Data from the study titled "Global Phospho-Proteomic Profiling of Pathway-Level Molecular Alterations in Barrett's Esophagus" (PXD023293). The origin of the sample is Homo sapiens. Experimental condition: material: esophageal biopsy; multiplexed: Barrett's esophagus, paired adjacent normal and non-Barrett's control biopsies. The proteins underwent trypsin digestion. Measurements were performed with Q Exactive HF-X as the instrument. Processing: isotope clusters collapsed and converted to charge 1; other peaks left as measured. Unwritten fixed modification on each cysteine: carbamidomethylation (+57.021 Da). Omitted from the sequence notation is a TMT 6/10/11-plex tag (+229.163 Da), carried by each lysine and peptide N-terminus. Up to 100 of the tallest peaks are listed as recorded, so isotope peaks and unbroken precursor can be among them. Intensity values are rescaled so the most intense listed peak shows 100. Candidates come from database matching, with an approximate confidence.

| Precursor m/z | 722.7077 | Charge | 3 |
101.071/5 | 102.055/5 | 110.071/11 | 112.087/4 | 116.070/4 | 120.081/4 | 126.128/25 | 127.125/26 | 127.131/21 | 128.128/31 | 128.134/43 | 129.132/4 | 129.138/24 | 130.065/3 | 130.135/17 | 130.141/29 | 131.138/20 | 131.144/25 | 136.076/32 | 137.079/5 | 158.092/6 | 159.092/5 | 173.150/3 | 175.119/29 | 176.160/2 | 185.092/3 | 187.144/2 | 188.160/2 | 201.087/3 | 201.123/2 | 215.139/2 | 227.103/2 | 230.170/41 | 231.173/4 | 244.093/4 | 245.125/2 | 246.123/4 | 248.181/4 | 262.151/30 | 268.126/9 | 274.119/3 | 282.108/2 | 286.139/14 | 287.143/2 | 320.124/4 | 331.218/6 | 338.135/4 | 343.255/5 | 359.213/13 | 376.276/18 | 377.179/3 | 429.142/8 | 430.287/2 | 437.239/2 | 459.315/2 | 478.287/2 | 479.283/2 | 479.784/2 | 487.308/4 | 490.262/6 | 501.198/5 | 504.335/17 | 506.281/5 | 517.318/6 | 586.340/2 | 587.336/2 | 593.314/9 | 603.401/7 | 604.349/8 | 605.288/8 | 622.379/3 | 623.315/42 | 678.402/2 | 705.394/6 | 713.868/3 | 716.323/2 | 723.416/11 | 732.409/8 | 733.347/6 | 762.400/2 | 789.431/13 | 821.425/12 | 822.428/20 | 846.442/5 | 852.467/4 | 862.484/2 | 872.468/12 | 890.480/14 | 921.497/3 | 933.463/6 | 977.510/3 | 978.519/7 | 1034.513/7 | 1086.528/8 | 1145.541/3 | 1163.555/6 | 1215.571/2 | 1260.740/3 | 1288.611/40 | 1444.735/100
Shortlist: {"LSSSQGTIETSLQDIDSR": "confident, 99%"}
Modifications: only the fixed ones
Monoisotopic mass: 2165.1015 Da
Mass error: -0.1 ppm
Explained intensity: 50%
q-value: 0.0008
Protein: Serine/threonine-protein kinase TBK1 (TBK1, Q9UHD2)
Precursor neutral mass: 2165.101 Da
Matched peaks:
mz,ion
101.071,Q immonium
102.055,E immonium
112.087,R-NH3 immonium
126.128,tag reporter
127.125,tag reporter
127.131,tag reporter
128.128,tag reporter
128.134,tag reporter
129.132,tag reporter
129.138,tag reporter
130.135,tag reporter
130.141,tag reporter
131.138,tag reporter
131.144,tag reporter
158.092,y(1)-NH3
175.119,y(1)
230.170,whole tag
231.173,whole tag isotope
245.125,y(2)-NH3
262.151,y(2)
343.255,b(1)
377.179,y(3)
430.287,b(2)
490.262,y(4)
517.318,b(3)
586.340,b(4)-H2O
604.349,b(4)
605.288,y(5)
716.323,y(6)-NH3
732.409,b(5)
733.347,y(6)
789.431,b(6)
862.484,a(7)
872.468,b(7)-H2O
890.480,b(7)
933.463,y(8)
1034.513,y(9)
1145.541,y(10)-H2O
1163.555,y(10)